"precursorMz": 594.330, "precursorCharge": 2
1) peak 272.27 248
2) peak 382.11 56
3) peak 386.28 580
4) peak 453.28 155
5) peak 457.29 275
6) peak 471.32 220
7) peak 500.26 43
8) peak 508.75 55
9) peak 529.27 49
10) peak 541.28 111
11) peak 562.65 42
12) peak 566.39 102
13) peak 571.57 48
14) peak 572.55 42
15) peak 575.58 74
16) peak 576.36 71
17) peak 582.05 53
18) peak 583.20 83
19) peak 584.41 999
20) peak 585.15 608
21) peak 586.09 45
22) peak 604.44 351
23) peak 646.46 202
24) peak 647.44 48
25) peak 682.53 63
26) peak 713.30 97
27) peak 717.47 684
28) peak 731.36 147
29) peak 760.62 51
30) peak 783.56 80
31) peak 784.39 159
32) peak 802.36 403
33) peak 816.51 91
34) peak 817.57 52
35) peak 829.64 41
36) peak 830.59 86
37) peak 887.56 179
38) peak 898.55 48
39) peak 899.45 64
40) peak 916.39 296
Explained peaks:
y2+: 272.27
y3+: 386.28
b6-H2O+: 453.28
y4+: 457.29
b6+: 471.32
b7-H2O+: 566.39
b7+: 584.41
prec-H2O++: 585.15
y5+: 604.44
y6+: 717.47
b8+: 731.36
b9+: 802.36
y7+: 830.59
y8+: 887.56
b10-H2O+: 898.55
b10-NH3+: 899.45
Proposed peptide: ASAAGIIFANPR (confident, 99%)
Mods: none
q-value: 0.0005

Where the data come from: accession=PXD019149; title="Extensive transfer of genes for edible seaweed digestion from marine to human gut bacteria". Organism(s): Bacteroides thetaiotaomicron. Sample conditions: strain: 3731. Digestion protease: trypsin. For these measurements the instrument was LTQ Orbitrap Classic and fragmentation was done by CID. Low-resolution MS/MS; allow 0.5 m/z on fragment masses.